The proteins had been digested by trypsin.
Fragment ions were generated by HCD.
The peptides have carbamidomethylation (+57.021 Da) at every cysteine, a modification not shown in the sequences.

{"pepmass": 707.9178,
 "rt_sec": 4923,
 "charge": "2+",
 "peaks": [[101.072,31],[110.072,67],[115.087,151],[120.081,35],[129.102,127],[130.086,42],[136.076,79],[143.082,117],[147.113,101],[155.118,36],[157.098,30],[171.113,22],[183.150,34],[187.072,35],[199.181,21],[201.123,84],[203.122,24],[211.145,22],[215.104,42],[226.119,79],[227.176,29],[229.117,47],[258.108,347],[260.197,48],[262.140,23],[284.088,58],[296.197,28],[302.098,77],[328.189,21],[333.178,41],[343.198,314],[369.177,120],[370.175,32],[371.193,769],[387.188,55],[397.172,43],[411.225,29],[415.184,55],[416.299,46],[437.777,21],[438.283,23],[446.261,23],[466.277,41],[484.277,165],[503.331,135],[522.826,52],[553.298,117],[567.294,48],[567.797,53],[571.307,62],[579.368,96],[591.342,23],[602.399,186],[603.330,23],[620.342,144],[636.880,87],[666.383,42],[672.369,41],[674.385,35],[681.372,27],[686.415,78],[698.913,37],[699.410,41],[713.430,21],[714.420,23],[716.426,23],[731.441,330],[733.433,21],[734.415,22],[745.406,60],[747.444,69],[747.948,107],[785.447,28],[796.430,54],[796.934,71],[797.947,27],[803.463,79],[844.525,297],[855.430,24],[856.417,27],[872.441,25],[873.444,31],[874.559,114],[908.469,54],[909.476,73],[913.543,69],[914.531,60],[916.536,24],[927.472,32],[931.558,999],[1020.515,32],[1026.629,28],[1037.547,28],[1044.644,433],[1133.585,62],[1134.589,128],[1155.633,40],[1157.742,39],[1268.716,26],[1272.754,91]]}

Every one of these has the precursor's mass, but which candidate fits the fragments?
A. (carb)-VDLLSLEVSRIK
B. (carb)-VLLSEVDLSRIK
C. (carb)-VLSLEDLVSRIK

A

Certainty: 0.99
Identified fragments:
147.113	y1+
260.197	y2+
416.299	y3+
503.331	y4+
602.399	y5+
731.441	y6+
844.525	y7+
931.558	y8+
1044.644	y9+
522.826	y9++
579.368	y10++
1272.754	y11+
636.880	y11++
143.082	b1+
258.108	b2+
371.193	b3+
484.277	b4+
571.307	b5+
1155.633	b10+
1268.716	b11+
129.102	y1-H2O+
130.086	y1-NH3+
713.430	y6-H2O+
714.420	y6-NH3+
913.543	y8-H2O+
914.531	y8-NH3+
1026.629	y9-H2O+
553.298	b5-H2O+
666.383	b6-H2O+
115.087	a1+
343.198	a3+
698.913	p-H2O++
699.410	p-NH3++
199.181	internal-LL-CO
201.123	internal-LS
227.176	internal-LL
229.117	internal-DL